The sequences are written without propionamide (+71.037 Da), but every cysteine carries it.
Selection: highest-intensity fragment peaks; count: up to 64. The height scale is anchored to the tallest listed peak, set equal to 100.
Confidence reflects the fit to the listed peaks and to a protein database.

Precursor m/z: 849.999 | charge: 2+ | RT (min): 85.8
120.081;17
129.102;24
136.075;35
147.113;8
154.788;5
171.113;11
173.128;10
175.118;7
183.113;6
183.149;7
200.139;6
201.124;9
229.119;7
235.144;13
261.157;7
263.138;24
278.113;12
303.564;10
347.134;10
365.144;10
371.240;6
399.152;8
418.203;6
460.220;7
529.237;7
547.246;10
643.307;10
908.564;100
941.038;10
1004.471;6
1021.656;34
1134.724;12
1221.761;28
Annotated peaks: 175.118 y1; 371.240 y3; 908.564 y9; 1021.656 y10; 1134.724 y11; 1221.761 y12; 278.113 b2; 365.144 b3; 347.134 b3-18; 460.220 b4-18; 547.246 b5-18; 171.113 int. LG; 173.128 int. SL-28; 183.113 int. SL-18; 201.124 int. SL; 136.075 Y immonium
Rank 1: YNSLSILPAALGKPVR, near certain, 99%
Modified residues: none
Formula: C78H131N21O21
Share of listed intensity explained: 63%
Bonds covered: 8 of 15
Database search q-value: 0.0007
Source protein: Prostamide/prostaglandin F synthase (PRXL2B, Q58CY6)
Residues: 108-123
Precursor neutral mass: 1697.983 Da
Residues whose order the peaks leave open: Y1-N2, P8-K13, P14-V15

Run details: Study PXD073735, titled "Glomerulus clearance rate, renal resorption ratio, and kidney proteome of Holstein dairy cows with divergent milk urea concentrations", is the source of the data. Organism(s): Bos taurus. Sample conditions: strain: German Holstein; material: kidney cortex and medulla; medium: total mixed ration, 15% crude protein. Peptides were generated by digestion with trypsin. The instrument in this experiment was Q Exactive HF.